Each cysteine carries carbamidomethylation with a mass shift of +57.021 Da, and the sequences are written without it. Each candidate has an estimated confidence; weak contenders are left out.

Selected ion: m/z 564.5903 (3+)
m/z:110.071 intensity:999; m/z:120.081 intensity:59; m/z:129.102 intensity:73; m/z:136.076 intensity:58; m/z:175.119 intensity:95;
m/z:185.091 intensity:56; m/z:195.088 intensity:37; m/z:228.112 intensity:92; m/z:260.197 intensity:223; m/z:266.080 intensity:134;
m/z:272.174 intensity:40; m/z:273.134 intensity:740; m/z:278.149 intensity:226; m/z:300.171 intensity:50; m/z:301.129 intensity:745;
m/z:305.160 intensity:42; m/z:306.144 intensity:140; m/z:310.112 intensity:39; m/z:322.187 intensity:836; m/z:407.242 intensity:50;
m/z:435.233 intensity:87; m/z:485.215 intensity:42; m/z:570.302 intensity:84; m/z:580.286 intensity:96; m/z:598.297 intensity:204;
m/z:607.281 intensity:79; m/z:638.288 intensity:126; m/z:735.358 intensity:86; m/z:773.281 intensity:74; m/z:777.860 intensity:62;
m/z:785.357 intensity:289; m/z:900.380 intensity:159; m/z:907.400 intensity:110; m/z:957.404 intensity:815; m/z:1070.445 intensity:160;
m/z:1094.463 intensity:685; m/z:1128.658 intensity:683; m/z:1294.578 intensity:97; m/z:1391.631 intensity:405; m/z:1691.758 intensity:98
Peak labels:
- y1 +R, 175.119
- y2 +F, 322.187
- y5 +SND, 638.288
- y6 +F, 785.357
- y7 +D, 900.380
- y8 +G, 957.404
- y9 +H, 1094.463
- y11 +SI, 1294.578
- y12 +P, 1391.631
- b2 +HY, 301.129
- b4 +PS, 485.215
- b5 +I, 598.297
- b6 +H, 735.358
- b8 +GD, 907.400
- y2-NH3, 305.160
- b5-H2O, 580.286
- a2, 273.134
- a5, 570.302
- p, 1691.758
- internal PS, 185.091
- internal HG, 195.088
- internal HGD, 310.112
- internal PSIH, 435.233
- internal PSIHGD, 607.281
- immonium H, 110.071
- immonium F, 120.081
- immonium Y, 136.076
Sequences that fit: {"HYPSIHGDFSNDFR": 0.99}
Mods: none
Precursor mass error: +0.1 ppm
Bond coverage: 10 of 13
Neutral mass: 1690.749 Da

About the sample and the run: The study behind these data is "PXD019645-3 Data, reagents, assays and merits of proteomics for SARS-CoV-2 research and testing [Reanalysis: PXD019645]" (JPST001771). Sample conditions: material: cells. The peptides result from digestion with trypsin. What were the spectra measured on? Orbitrap Fusion Lumos.